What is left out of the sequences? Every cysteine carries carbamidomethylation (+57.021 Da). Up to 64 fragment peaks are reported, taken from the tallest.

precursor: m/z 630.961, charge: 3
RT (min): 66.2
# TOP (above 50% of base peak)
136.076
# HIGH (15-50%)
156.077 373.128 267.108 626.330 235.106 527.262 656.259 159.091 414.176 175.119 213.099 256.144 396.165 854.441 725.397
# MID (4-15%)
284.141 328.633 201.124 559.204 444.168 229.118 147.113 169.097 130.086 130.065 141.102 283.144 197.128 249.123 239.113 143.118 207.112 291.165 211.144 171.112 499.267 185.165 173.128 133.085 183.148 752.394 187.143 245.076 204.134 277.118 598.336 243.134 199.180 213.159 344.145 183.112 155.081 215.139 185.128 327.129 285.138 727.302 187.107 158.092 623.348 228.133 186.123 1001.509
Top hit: HEFIVVEFYAPWCGH (high)
Modified residues: only the fixed ones
Molecular formula: C91H119N21O22S
Intensity explained: 74%
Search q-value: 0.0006
Termini: one end was not made by the enzyme
Annotation: y_1 156.077; y_2 213.099; y_3 373.128; y_4 559.204; y_5 656.259; y_5++ 328.633; y_6 727.302; b_2 267.108; b_3 414.176; b_4 527.262; b_5 626.330; b_6 725.397; b_7 854.441; b_8 1001.509; b_3-H2O 396.165; a_2 239.113; a_4 499.267; a_5 598.336; int AP-CO 141.102; int AP 169.097; int IV-CO 185.165; int VE-CO 201.124; int YA-CO 207.112; int IV 213.159; int VE 229.118; int YA 235.106; int EF-CO 249.123; int PW-CO 256.144; int EF 277.118; int PW 284.141; int PWC 444.168; immonium Y 136.076; immonium W 159.091

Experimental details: The proteins had been digested by trypsin. Fragmentation by HCD.